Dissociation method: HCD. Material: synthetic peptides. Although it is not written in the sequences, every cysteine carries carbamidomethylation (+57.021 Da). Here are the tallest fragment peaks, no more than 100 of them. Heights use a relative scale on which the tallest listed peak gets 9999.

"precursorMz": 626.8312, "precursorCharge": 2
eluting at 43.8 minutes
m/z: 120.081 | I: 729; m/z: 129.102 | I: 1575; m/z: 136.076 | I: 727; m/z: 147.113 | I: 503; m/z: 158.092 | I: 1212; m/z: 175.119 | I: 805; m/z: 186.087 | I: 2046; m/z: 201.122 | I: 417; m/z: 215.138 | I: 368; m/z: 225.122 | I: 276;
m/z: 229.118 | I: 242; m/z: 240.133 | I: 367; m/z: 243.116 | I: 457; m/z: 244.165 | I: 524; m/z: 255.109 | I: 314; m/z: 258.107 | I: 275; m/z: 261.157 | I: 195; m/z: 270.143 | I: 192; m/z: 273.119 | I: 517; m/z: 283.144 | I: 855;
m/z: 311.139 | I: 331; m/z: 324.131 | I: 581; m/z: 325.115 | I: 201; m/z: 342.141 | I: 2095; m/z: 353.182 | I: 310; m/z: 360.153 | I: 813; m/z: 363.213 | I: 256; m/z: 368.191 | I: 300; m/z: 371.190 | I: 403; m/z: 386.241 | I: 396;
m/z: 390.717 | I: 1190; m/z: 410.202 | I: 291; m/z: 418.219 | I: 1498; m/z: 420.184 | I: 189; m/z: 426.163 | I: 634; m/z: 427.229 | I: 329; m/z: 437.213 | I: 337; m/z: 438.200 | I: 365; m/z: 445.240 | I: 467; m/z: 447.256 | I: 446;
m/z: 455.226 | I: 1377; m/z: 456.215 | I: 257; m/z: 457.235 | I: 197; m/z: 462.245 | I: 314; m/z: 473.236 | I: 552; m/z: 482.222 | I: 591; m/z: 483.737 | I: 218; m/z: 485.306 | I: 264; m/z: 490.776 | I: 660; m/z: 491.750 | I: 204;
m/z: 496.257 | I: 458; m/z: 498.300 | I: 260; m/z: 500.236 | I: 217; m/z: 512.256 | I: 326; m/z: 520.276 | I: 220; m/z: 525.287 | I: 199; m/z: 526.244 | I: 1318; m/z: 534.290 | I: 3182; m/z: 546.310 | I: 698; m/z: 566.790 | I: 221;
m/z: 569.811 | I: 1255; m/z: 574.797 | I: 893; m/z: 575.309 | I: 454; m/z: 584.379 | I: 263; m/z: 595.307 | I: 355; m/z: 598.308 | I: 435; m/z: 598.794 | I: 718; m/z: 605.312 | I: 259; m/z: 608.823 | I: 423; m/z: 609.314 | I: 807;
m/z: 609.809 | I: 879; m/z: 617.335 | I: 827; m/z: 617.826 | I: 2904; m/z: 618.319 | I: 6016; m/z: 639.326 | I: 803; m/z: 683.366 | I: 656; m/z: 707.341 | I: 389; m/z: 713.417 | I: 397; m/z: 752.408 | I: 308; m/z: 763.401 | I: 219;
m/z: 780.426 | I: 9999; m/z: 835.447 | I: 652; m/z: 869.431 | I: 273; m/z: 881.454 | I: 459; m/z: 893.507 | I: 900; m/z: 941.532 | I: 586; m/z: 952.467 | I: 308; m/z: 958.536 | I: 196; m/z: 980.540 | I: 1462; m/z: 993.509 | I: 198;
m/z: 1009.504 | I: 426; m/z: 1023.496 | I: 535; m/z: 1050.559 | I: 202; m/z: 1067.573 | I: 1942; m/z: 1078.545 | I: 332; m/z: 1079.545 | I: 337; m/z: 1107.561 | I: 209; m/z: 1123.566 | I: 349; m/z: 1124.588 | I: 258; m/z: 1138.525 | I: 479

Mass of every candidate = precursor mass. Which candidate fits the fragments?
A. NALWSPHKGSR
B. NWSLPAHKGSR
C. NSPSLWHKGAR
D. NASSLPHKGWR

Best fit: D

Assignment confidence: near certain, 99%
Fragment assignments: a2 158.092; y1 175.119; b2 186.087; int. SL 201.122; b3-18 255.109; b3 273.119; b4-18 342.141; b4 360.153; int. PHK 363.213; y6(2+) 390.717; y3 418.219; a5 445.240; y7(2+) 447.256; b5-18 455.226; b5-17 456.215; b5 473.236; y8(2+) 490.776; y9-18(2+) 525.287; y9(2+) 534.290; y4 546.310; y10(2+) 569.811; p-18(2+) 617.826; p-17(2+) 618.319; y5 683.366; b7 707.341; y6-17 763.401; y6 780.426; b8 835.447; y7 893.507; y8 980.540; y9-17 1050.559; y9 1067.573; b10 1078.545; b10 isotope 1079.545